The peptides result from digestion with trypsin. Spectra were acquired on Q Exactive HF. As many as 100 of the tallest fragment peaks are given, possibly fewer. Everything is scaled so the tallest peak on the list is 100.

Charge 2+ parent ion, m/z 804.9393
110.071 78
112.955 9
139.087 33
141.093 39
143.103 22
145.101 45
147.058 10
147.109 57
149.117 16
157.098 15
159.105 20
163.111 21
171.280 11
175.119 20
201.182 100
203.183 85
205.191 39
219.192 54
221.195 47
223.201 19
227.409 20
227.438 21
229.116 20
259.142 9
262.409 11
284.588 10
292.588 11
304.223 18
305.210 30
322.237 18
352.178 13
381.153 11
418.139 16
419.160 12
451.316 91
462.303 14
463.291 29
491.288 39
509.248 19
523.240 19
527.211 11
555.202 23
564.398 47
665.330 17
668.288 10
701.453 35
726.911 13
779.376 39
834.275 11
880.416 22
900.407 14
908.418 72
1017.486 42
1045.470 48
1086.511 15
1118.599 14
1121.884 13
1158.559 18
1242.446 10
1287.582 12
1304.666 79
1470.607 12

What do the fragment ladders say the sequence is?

Since the precursor at m/z 804.9393 has charge 2+, its neutral mass is 1607.864 Da.

y series, C-terminal residue first, counted from water plus a proton (19.018):
y1 451.316: +432.298 = K(+304.21)
y2 564.398: +113.082 = L/I
y3 701.453: +137.055 = H
y? 1118.599: +417.146 = an unassigned stretch
From the final y ion to the whole peptide (MH+): 490.27 = W with the terminal +304.21

The b series goes from the N-terminus, and its starting value is a proton (1.007):
b1 491.288: +490.281 = W with the terminal +304.21
b? 665.330: +174.042 = an unassigned stretch
b? 779.376: +114.046 = N
b? 908.418: +129.042 = E
b? 1045.470: +137.052 = H
b? 1158.559: +113.089 = L/I
From the final b ion to the full peptide (MH+, water subtracted): 432.30 = K(+304.21)

Combined: [iTRAQ8plex]-W{174.042}NEHLK[iTRAQ8plex]. These steps give only the mass of each gap. L stands for leucine or isoleucine, which have the same mass.

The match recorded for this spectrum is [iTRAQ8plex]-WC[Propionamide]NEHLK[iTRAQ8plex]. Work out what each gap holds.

C[Propionamide] weighs 174.046, for the gap of 174.042.
Whole peptide: calculated 1607.870 Da, measured 1607.864.

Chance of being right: 90%
Peak identities: [(451.316, "y1"), (110.071, "H immonium"), (908.418, "b4"), (1045.470, "b5"), (564.398, "y2"), (1017.486, "a5"), (491.288, "b1"), (779.376, "b3"), (701.453, "y3"), (305.210, "whole tag"), (463.291, "a1"), (523.240, "b5(2+)"), (1158.559, "b6"), (665.330, "b2"), (418.139, "internal-C[Propionamide]NE"), (1118.599, "y6")]